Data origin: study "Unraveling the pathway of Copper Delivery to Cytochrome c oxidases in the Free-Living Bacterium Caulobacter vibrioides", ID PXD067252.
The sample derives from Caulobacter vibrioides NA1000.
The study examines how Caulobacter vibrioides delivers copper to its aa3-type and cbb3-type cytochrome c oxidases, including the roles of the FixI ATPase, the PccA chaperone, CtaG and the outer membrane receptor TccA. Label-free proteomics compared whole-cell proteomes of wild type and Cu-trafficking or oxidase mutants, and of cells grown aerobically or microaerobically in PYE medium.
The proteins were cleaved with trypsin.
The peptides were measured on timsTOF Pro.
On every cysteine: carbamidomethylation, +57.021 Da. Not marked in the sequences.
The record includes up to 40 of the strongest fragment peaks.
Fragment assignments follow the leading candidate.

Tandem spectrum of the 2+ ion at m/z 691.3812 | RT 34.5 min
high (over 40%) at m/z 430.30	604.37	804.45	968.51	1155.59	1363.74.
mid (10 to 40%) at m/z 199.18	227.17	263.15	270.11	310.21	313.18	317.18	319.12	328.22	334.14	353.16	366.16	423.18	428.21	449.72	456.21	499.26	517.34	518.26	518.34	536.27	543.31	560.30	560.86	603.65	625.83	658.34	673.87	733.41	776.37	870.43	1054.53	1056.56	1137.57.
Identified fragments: {"430.30": "y4", "517.34": "y5 +S", "604.37": "y6 +S", "733.41": "y7 +E", "804.45": "y8 +A", "1054.53": "y10 +SY", "1155.59": "y11 +T", "227.17": "b2 +II", "328.22": "b3 +T", "1137.57": "y11-H2O", "625.83": "y12-H2O²⁺", "310.21": "b3-H2O", "560.30": "b5-H2O"}
Sequences that fit:
1) IITSYAESSGILK - high
Intensity explained: 47%
Bonds covered: 7 of 12
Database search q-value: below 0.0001
Protein match: DNA gyrase subunit B (gyrB, B8GXQ0)
Protein positions: 309-321
Residues the ladder does not order: S4-Y5, G10-K13